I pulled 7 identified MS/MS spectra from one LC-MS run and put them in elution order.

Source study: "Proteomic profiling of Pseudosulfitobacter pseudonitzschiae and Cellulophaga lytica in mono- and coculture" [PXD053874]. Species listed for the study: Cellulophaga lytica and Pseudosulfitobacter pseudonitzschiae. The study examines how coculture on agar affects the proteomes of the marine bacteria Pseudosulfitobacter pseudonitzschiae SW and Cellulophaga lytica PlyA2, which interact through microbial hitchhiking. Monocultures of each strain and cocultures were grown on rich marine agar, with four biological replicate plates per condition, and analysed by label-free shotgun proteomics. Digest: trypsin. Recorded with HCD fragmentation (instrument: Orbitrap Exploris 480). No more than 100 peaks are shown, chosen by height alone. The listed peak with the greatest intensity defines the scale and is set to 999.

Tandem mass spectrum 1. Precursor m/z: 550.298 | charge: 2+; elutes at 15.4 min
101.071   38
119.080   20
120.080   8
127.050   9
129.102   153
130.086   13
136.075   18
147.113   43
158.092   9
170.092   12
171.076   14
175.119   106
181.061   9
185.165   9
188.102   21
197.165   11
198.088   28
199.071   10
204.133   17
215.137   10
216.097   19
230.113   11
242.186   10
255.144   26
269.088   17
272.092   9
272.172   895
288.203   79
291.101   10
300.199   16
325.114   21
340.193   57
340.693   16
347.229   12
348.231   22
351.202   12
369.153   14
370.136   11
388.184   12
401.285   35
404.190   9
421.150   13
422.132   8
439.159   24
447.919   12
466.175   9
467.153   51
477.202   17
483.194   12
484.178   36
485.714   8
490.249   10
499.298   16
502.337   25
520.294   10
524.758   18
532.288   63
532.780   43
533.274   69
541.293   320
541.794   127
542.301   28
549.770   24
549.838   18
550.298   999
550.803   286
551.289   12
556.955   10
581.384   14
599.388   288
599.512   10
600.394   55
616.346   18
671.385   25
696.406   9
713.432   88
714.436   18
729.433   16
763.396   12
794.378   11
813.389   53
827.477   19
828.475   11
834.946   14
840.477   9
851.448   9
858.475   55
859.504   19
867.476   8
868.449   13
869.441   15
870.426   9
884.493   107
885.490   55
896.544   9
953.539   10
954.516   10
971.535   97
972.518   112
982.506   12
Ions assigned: y1 (175.119), y2 (288.203), y3 (401.285), y4 (502.337), y5 (599.388), y5++ (300.199), y6 (713.432), y7 (827.477), y8 (884.493), y9 (971.535), b2 (216.097), y1-NH3 (158.092), y5-H2O (581.384), y6-NH3 (696.406), y8-NH3 (867.476), y9-NH3 (954.516), b2-H2O (198.088), b2-NH3 (199.071), b4-H2O (369.153), b4-NH3 (370.136), b5-H2O (483.194), b5-NH3 (484.178), b8-H2O (794.378), a1 (101.071), a2 (188.102), parent-H2O++ (541.293), parent++ (550.298), parent-H2O++ isotope (541.794), parent++ isotope (550.803), y5 isotope (600.394), y6 isotope (714.436), y7 isotope (828.475), y8 isotope (885.490)
Suggested sequence: QSGNNPTLIR (prob. 0.99)
Monoisotopic mass: 1098.5782 Da
Explained intensity: 56%
Backbone bonds with an ion: 9 of 9
Protein match: prolyl oligopeptidase (Celly_1179, F0RG41)
Protein's organism: Cellulophaga lytica

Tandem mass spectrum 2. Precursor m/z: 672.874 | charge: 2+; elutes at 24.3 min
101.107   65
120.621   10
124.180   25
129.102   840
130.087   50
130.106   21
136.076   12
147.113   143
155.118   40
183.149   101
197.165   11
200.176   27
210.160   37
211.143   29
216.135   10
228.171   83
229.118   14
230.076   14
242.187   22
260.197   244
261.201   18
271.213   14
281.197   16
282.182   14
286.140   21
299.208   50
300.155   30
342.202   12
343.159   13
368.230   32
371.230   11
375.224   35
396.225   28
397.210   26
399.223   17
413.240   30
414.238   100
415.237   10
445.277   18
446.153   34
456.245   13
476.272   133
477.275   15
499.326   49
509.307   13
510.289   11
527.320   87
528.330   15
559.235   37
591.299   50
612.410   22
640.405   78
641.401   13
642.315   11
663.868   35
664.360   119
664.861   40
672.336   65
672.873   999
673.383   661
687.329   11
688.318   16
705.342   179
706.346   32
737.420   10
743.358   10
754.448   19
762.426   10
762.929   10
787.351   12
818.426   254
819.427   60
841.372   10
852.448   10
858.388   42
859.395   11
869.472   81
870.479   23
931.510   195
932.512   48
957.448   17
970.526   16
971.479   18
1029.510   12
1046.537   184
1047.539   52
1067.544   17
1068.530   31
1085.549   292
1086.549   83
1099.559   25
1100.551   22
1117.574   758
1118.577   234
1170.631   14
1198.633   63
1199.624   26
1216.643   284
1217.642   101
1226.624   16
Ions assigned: y1 (147.113), y2 (260.197), y3 (375.224), y4 (476.272), y5 (591.299), y6 (705.342), y7 (818.426), y8 (931.510), y9 (1046.537), y10 (1117.574), y11 (1216.643), b2 (228.171), b3 (299.208), b4 (414.238), b5 (527.320), b6 (640.405), b7 (754.448), b8 (869.472), b9 (970.526), b10 (1085.549), b11 (1198.633), y1-H2O (129.102), y1-NH3 (130.087), y2-H2O (242.187), y6-H2O (687.329), y6-NH3 (688.318), y9-NH3 (1029.510), y10-H2O (1099.559), b2-H2O (210.160), b2-NH3 (211.143), b3-H2O (281.197), b3-NH3 (282.182), b4-H2O (396.225), b4-NH3 (397.210), b5-H2O (509.307), b5-NH3 (510.289), b7-NH3 (737.420), b8-NH3 (852.448), b10-H2O (1067.544), b10-NH3 (1068.530), a1 (101.107), a2 (200.176), a3 (271.213), a5 (499.326), a6 (612.410), a11 (1170.631), parent-H2O++ (663.868), parent-NH3++ (664.360), parent++ (672.873), internal-DI (229.118), internal-ND (230.076), internal-VAD (286.140), internal-ADI (300.155), internal-DII (342.202), internal-IND (343.159), internal-VADI (399.223), internal-ADII (413.240), internal-NDTD (446.153), internal-DIIN (456.245), y1-H2O isotope (130.106), y2 isotope (261.201), b4 isotope (415.237), y4 isotope (477.275), parent-NH3++ isotope (664.861), y6 isotope (706.346), y7 isotope (819.427), b8 isotope (870.479), y8 isotope (932.512), y9 isotope (1047.539), b10 isotope (1086.549), y10 isotope (1118.577), y11 isotope (1217.642)
Suggested sequence: KVADIINDTDLK (prob. 0.99)
Monoisotopic mass: 1343.7296 Da
Explained intensity: 84%
Backbone bonds with an ion: 11 of 11
Protein match: Outer membrane protein assembly complex, YaeT protein (Celly_1946, F0RD67)
Protein's organism: Cellulophaga lytica

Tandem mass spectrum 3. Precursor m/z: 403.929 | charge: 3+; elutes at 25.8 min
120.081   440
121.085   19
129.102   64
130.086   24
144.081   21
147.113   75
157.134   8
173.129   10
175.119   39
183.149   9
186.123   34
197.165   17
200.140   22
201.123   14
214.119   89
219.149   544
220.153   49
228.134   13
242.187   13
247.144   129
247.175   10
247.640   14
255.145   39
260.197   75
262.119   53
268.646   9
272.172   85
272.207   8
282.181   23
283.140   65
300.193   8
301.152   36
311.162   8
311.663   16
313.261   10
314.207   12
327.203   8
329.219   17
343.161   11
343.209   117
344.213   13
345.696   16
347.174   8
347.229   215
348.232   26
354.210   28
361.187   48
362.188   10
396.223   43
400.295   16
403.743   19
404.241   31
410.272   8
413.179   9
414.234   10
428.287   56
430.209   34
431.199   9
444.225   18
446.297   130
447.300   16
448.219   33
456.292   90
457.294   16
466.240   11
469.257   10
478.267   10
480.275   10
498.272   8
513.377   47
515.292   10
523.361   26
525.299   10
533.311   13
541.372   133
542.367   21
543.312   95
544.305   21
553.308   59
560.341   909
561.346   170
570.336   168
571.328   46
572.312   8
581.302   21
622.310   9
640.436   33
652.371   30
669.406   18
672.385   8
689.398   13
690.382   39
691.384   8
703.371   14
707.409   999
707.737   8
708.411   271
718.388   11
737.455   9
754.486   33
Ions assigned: y1 (175.119), y2 (272.172), y3 (343.209), y4 (456.292), y5 (570.336), y6 (669.406), b3 (329.219), b4 (428.287), b5 (541.372), b6 (640.436), b7 (754.486), y2-NH3 (255.145), y5-NH3 (553.308), b4-H2O (410.272), b5-H2O (523.361), b7-NH3 (737.455), a4 (400.295), a5 (513.377), y3 isotope (344.213), y4 isotope (457.294)
Suggested sequence: KVTVLVNLAPR (prob. 0.99)
Monoisotopic mass: 1208.7605 Da
Explained intensity: 16%
Backbone bonds with an ion: 8 of 10
Protein match: Methionine--tRNA ligase (metG, F0RBD4)
Protein's organism: Cellulophaga lytica
Another precursor seems to contribute: VFNVSLK, charge 2, m/z 403.74; its peaks: y1 (147.113), b2 (247.144), y2 (260.197), y3 (347.229), b3 (361.187), y4 (446.297), y5 (560.341), y6 (707.409)

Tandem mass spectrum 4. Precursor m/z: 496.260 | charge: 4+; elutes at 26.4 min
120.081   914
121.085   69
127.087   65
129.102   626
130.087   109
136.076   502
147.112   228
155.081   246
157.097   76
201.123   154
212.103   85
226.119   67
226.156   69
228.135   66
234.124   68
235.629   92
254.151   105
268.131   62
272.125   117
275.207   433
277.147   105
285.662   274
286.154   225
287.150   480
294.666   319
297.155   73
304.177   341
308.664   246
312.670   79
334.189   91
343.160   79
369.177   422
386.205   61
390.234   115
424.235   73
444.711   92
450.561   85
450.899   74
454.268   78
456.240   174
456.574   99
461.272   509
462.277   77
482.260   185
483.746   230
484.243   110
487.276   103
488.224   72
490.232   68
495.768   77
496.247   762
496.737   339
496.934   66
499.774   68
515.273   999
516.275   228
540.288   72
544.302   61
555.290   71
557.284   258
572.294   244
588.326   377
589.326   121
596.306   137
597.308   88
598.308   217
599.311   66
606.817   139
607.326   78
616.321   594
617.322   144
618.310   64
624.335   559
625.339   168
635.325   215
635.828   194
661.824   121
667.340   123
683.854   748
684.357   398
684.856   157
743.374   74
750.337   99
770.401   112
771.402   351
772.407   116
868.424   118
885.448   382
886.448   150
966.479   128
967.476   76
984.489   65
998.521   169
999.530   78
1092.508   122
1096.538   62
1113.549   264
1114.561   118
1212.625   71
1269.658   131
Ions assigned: y1 (147.112), y2 (275.207), y3 (390.234), y4 (461.272), y5 (624.335), y5++ (312.670), y6 (771.402), y6++ (386.205), y7 (885.448), y8 (998.521), y8++ (499.774), y9 (1113.549), y9++ (557.284), y10 (1212.625), y10++ (606.817), y11 (1269.658), y11++ (635.325), y12++ (683.854), y12+++ (456.240), b2 (304.177), b4 (515.273), b5 (616.321), b5++ (308.664), b7 (770.401), b9 (984.489), y1-H2O (129.102), y1-NH3 (130.087), y7-NH3 (868.424), y9-NH3 (1096.538), b2-NH3 (287.150), b5-H2O (598.308), b9-H2O (966.479), b9-H2O++ (483.746), b10-H2O++ (540.288), a4 (487.276), a5 (588.326), internal-PG-CO (127.087), internal-PG (155.081), internal-GV (157.097), internal-PN (212.103), internal-IN (228.135), internal-PGV (254.151), internal-GVD (272.125), internal-DIN (343.160), internal-PGVD (369.177), internal-PGVDI (482.260), internal-DINF (490.232), internal-PGVDIN (596.306), imm. F (120.081), imm. Y (136.076), imm. F isotope (121.085), y12+++ isotope (456.574), y4 isotope (462.277), b9-H2O++ isotope (484.243), b4 isotope (516.275), a5 isotope (589.326), internal-PGVDIN isotope (597.308), b5-H2O isotope (599.311), b5 isotope (617.322), y5 isotope (625.339), y11++ isotope (635.828), y12++ isotope (684.357), y12++ 2nd isotope (684.856), y6 isotope (772.407), y7 isotope (886.448), b9-H2O isotope (967.476), y8 isotope (999.530), y9 isotope (1114.561)
Suggested sequence: FRPNTPGVDINFYADKK (prob. 0.99)
Monoisotopic mass: 1981.0058 Da
Explained intensity: 78%
Backbone bonds with an ion: 14 of 16
Protein match: Glycosyl hydrolase BNR repeat-containing protein (Celly_1400, F0RHW3)
Protein's organism: Cellulophaga lytica

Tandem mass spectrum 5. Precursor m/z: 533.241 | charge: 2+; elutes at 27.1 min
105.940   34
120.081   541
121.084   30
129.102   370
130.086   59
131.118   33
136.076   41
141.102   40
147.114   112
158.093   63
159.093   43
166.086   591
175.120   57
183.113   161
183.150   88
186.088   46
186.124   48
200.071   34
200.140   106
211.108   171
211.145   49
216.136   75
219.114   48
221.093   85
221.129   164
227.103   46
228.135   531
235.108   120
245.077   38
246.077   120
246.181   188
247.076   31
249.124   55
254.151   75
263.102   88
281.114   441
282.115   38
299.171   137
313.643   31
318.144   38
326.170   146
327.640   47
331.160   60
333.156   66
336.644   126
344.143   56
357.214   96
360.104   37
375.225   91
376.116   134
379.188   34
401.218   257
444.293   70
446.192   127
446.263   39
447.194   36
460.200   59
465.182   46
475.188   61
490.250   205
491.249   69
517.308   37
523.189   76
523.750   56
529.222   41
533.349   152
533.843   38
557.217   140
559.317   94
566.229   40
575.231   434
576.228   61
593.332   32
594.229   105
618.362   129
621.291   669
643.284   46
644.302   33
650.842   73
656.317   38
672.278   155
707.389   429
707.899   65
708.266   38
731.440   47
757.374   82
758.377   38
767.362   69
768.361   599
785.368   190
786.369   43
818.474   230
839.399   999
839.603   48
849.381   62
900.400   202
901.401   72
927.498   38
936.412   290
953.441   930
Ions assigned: y1 (166.086), y2 (281.114), b2 (216.136), b3 (331.160), b4 (446.192), b5 (575.231), b6 (672.278), b6++ (336.644), b7 (785.368), b8 (900.400), y2-H2O (263.102), b5-H2O (557.217), b6-H2O++ (327.640), b7-H2O (767.362), a7 (757.374), internal-PID (326.170), internal-DDE (360.104), imm. F (120.081), imm. F isotope (121.084), y2 isotope (282.115), b4 isotope (447.194), a7 isotope (758.377), b7 isotope (786.369), b8 isotope (901.401)
Suggested sequence: SKDDEPIDF (prob. 0.99)
Monoisotopic mass: 1064.4662 Da
Explained intensity: 28%
Backbone bonds with an ion: 7 of 8
Protein match: Transporter (Celly_2724, F0RAH8)
Protein's organism: Cellulophaga lytica
Another precursor seems to contribute: INAFMDEVK, charge 2, m/z 533.77; its peaks: y1 (147.114), b2 (228.135), y2 (246.181), b3 (299.171), y3 (375.225), y4 (490.250), y5 (621.291), y6 (768.361), y7 (839.399), y8 (953.441)

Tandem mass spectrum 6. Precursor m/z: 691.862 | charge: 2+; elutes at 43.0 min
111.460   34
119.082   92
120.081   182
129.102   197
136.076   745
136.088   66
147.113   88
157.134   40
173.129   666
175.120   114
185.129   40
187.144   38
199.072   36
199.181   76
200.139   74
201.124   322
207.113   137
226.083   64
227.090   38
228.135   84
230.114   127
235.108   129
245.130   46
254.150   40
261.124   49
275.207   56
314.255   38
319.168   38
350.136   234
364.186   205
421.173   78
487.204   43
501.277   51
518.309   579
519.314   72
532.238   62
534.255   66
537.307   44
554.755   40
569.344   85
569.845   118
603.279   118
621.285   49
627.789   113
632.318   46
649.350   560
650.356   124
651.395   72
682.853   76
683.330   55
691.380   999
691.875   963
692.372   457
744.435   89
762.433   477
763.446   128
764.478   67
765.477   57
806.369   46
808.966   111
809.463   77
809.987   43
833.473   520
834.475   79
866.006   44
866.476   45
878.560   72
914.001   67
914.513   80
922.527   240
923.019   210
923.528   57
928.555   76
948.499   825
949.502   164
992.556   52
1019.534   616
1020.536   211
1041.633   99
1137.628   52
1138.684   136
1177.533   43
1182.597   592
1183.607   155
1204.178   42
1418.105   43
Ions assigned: y1 (175.120), y4 (518.309), y5 (649.350), y6 (762.433), y7 (833.473), y8 (948.499), y9 (1019.534), y10 (1182.597), b2 (201.124), b3 (364.186), b6 (621.285), y5-NH3 (632.318), b5-H2O (532.238), b6-H2O (603.279), a2 (173.129), parent-H2O++ (682.853), internal-AL-CO (157.134), internal-AL (185.129), internal-YA-CO (207.113), internal-YA (235.108), internal-LM (245.130), internal-YAD (350.136), internal-YADA (421.173), imm. F (120.081), imm. Y (136.076), y4 isotope (519.314), y5 isotope (650.356), y7 isotope (834.475), y8 isotope (949.502), y9 isotope (1020.536), y10 isotope (1183.607)
Suggested sequence: SIYADALMPFVR (prob. 0.99)
Monoisotopic mass: 1381.7064 Da
Explained intensity: 57%
Backbone bonds with an ion: 8 of 11
Protein match: Alpha-ketoglutarate decarboxylase (Celly_1819, F0RC08)
Protein's organism: Cellulophaga lytica

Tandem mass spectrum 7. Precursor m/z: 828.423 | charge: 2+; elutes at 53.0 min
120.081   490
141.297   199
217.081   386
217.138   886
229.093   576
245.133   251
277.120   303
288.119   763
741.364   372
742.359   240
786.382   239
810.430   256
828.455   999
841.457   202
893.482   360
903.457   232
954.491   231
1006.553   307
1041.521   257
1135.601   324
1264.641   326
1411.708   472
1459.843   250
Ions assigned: y8 (893.482), y9 (1006.553), y10 (1135.601), y11 (1264.641), y12 (1411.708), b2 (245.133), a2 (217.138), internal-FE (277.120), imm. F (120.081)
Suggested sequence: MIFEEINSFIGDLK (prob. 0.90)
Monoisotopic mass: 1654.8276 Da
Explained intensity: 42%
Backbone bonds with an ion: 5 of 13
Protein match: Protein tyrosine phosphatase (Celly_0110, F0RFY5)
Protein's organism: Cellulophaga lytica